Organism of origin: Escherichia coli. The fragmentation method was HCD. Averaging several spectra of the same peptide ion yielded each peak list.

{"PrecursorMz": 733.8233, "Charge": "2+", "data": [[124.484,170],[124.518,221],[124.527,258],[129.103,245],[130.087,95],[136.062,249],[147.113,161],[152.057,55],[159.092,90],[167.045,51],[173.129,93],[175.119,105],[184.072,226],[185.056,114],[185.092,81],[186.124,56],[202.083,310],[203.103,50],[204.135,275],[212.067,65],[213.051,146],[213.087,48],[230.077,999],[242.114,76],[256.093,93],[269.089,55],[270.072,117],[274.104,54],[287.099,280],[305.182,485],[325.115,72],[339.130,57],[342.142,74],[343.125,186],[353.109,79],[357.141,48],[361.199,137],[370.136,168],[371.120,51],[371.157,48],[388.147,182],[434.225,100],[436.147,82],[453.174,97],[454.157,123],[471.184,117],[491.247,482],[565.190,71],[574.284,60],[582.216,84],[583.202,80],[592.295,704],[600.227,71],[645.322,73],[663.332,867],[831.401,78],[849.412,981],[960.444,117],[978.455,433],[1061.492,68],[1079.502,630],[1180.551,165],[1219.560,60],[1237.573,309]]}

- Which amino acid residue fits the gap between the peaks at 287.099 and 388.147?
  The distance between the peaks is 101.048, which fits the residue mass of threonine (T), 101.048.

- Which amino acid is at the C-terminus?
  The residue is lysine (K).

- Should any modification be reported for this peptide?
  No, there is none to report.

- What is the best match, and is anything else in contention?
  NDGTTEWATGETGK (99%)

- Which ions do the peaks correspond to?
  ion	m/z
y1-H2O	129.103
y1-NH3	130.087
y1	147.113
immonium W	159.092
internal TT-H2O	185.092
y2-H2O	186.124
a2	202.083
internal TT	203.103
y2	204.135
b2-H2O	212.067
b2-NH3	213.051
b2	230.077
internal DGT-H2O	256.093
b3-H2O	269.089
b3-NH3	270.072
internal DGT	274.104
b3	287.099
y3	305.182
b4-H2O	370.136
b4-NH3	371.120
b4	388.147
y4	434.225
b5-H2O	471.184
y5	491.247
y6-H2O	574.284
y6	592.295
b6-H2O	600.227
y7-H2O	645.322
y7	663.332
y8-H2O	831.401
y8	849.412
y9-H2O	960.444
y9	978.455
y10-H2O	1061.492
y10	1079.502
y11	1180.551
y12-H2O	1219.560
y12	1237.573